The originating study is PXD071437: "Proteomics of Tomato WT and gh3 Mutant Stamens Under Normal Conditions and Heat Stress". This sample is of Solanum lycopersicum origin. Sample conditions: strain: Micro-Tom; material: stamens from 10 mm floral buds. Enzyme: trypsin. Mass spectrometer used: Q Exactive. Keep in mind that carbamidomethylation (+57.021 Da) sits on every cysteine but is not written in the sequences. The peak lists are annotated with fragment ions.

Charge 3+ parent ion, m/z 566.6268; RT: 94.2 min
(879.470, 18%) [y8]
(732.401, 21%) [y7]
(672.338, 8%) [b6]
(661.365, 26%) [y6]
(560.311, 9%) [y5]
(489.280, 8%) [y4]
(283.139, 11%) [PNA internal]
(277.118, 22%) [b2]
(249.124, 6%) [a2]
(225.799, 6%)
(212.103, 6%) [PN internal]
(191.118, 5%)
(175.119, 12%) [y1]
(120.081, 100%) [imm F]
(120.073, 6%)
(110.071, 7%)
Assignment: FELPNAFFATAQSVR
ID confidence: 0.99
Mass error: +0.7 ppm
Matched intensity: 91%